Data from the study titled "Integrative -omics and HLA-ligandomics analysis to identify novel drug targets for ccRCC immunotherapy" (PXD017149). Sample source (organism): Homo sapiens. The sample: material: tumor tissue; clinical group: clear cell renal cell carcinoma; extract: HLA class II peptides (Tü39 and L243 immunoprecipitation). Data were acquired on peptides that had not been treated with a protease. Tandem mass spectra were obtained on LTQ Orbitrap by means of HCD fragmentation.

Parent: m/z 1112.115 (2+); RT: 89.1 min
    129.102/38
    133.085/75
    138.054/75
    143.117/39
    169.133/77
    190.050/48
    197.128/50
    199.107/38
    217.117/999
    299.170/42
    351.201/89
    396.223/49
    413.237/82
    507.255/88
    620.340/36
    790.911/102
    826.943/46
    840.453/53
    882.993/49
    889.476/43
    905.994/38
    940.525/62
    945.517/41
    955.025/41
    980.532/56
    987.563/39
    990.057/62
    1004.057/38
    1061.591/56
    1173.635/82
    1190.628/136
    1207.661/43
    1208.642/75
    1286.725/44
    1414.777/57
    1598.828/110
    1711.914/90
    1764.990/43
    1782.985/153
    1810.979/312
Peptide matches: {"EPGLQIWRVEKFDLVPVPT": "90%"}
Modifications: none | Backbone bonds with an ion: 6 of 18 | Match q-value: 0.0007 | Residues whose order the peaks leave open: E1-R8, V9-E10, K11-D13, P16-V17, P18-T19
Annotated peaks: [(169.13, "int. VP-CO"), (197.13, "int. VP"), (199.11, "a2"), (217.12, "y2"), (299.17, "int. GLQ"), (396.22, "int. PGLQ"), (413.24, "y4"), (507.26, "b5-H2O"), (620.34, "b6-H2O"), (790.91, "b13-H2O^2"), (905.99, "b15^2"), (945.52, "b16-H2O^2"), (980.53, "b8"), (990.06, "y17-H2O^2"), (1004.06, "b17^2"), (1061.59, "b9-H2O"), (1190.63, "b10-H2O"), (1208.64, "b10"), (1598.83, "b13"), (1711.91, "b14"), (1782.99, "a15"), (1810.98, "b15")]